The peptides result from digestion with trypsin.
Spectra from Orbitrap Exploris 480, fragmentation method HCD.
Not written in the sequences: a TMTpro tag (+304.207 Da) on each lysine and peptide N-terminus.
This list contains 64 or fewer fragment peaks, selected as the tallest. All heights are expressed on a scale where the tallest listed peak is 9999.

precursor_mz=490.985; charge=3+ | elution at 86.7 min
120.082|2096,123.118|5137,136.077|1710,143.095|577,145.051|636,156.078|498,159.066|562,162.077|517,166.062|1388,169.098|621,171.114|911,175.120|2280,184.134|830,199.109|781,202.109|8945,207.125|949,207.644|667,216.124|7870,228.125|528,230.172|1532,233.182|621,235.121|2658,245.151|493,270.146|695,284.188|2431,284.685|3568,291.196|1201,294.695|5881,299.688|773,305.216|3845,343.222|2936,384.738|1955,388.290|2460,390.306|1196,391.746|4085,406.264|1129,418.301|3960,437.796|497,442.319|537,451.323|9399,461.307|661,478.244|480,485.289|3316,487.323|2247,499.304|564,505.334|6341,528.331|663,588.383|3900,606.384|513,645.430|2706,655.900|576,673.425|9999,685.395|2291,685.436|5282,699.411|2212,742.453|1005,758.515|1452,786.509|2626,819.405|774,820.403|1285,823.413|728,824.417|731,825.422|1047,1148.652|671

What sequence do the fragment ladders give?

Precursor m/z 490.985 at 3+ works out to 1469.933 Da neutral mass.

y ladder, read from the C-terminal end, beginning with water plus a proton (19.018):
y1 451.323: +432.305 = K(+304.21)
y2 588.383: +137.060 = H
y3 685.436: +97.053 = P
MH+ minus the last y ion: 785.50 = a gap, left open

b series (read from the N-terminus; start 1.007, a proton):
b1 418.301: +417.294 = L/I with the terminal +304.21
b2 505.334: +87.033 = S
b4 673.425: +168.091 = a gap that fits A + P (order open)
b5 786.509: +113.084 = L/I
Spacing between the final b ion and MH+ minus water: 666.42 = a gap, left open

Result: LS[168.091]LPHK, incomplete where a mass is shown. Each L may be isoleucine.

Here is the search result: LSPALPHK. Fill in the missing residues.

168.091 = PA (calculated 168.090)
Whole peptide: calculated 1469.922 Da, measured 1469.933.

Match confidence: very high
Peaks accounted for:
mz,ion
451.323,y1
588.383,y2
294.695,y2++
685.436,y3
343.222,y3++
418.301,b1
505.334,b2
673.425,b4
786.509,b5
487.323,b2-H2O
390.306,a1
645.430,a4
758.515,a5
305.216,cleaved tag